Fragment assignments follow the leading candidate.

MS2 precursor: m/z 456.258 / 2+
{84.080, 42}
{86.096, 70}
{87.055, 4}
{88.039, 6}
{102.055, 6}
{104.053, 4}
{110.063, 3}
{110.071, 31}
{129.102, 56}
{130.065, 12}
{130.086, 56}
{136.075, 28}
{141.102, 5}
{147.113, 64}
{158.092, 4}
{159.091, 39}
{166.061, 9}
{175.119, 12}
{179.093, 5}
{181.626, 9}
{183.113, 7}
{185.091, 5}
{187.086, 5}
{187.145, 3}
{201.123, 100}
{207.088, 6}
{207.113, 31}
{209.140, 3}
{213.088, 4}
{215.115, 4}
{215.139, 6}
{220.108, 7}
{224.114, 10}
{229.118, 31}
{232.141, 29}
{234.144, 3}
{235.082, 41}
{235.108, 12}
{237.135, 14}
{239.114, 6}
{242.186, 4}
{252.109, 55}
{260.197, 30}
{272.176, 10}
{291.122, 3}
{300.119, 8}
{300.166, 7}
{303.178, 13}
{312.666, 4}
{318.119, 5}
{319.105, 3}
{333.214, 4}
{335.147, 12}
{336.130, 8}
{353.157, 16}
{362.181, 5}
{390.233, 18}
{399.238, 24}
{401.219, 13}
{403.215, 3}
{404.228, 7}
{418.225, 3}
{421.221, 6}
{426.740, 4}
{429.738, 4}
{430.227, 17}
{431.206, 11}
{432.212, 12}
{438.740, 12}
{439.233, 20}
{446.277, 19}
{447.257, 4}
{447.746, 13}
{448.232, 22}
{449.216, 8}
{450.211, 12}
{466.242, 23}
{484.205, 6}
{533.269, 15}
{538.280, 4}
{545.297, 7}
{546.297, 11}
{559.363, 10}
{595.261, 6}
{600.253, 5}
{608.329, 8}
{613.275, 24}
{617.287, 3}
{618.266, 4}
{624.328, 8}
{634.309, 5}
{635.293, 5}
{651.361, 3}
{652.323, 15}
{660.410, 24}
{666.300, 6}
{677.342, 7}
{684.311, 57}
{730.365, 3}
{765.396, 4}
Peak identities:
y1 +K: 147.113
y2 +L: 260.197
y3 +W: 446.277
y4 +L: 559.363
y5 +T: 660.410
y6²⁺ +H: 399.238
b2 +NH: 252.109
b3 +T: 353.157
b4 +L: 466.242
b5 +W: 652.323
y1-H2O: 129.102
y1-NH3: 130.086
y2-H2O: 242.186
y6-H2O²⁺: 390.233
b2-NH3: 235.082
b3-H2O: 335.147
b3-NH3: 336.130
b4-H2O: 448.232
b4-NH3: 449.216
b5-H2O: 634.309
b5-NH3: 635.293
a1: 87.055
a2: 224.114
a5: 624.328
p-H2O²⁺: 447.257
p-NH3²⁺: 447.746
int(TL-CO): 187.145
int(TL): 215.139
int(HT): 239.114
int(TLW): 401.219
int(HTLW): 538.280
immonium K-NH3: 84.080
immonium L/I: 86.096
immonium H: 110.071
immonium W: 159.091
Hits:
* NHTLWLK (prob. 99%)
Modifications: none
Elemental formula: C43H66N12O10
Calculated monoisotopic mass: 910.5025 Da
Explained intensity: 52%

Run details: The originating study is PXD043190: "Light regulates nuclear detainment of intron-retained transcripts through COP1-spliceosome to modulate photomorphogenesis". Origin (species): Arabidopsis thaliana. Recorded for this sample: genotype: DCS3 overexpression (HA tag); treatment: immunoprecipitation bait DCS3 (HA tag). Protein cleavage by trypsin. Fragmentation: HCD; instrument: Orbitrap Fusion.